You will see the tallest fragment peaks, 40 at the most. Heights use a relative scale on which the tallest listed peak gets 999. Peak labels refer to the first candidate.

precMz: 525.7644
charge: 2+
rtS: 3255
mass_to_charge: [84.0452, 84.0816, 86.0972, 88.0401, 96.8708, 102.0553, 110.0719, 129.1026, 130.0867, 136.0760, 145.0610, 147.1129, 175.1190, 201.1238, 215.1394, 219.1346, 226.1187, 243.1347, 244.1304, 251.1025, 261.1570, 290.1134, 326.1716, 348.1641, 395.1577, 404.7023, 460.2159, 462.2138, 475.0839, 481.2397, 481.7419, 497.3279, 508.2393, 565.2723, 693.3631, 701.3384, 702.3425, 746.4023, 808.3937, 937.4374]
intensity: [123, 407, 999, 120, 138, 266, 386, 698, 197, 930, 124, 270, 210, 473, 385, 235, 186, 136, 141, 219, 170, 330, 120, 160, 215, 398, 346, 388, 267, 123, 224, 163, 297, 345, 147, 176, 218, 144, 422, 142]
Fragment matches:
y_1 +R 175.1190
y_4 +NFE 565.2723
y_5 +K 693.3631
y_6 +D 808.3937
y_6 2+ 404.7023
y_7 +E 937.4374
b_2 +LE 243.1347
y_7-H2O 2+ 460.2159
a_2 215.1394
immonium E-H2O 84.0452
immonium K-NH3 84.0816
immonium L/I 86.0972
immonium D 88.0401
immonium E 102.0553
ID: LEDKNFER (prob. 0.99)
Elemental formula: C45H71N13O16; Theoretical neutral mass: 1049.5142 Da; Mass error: +0.1 ppm; Intensity explained: 39%; Bonds covered: 5 of 7; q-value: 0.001; Taxon: Saccharomyces cerevisiae; Precursor neutral mass: 1049.514 Da; Stretches of unproven order: N5-E7

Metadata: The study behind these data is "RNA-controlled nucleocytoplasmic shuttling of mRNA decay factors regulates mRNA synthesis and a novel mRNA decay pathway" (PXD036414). Material from Saccharomyces cerevisiae was analysed. The study asks how nucleocytoplasmic shuttling of the yeast mRNA decay factor Xrn1, imported by the karyopherin Kap120 through two nuclear localization sequences, controls mRNA synthesis and decay. Proteomics runs profile the interactome of FLAG-tagged Xrn1 purified from yeast. FLAG-tagged Xrn1 interactome affinity purified from yeast, separated by SDS-PAGE, in-gel trypsin digestion, LC-MS/MS on Q Exactive. Recorded for this sample: treatment: anti-FLAG pull-down (bait Xrn1-FLAG); extract: SDS-PAGE in-gel tryptic digest. The peptides come from proteins digested with trypsin. Fragmentation was carried out by HCD, with Q Exactive as the instrument.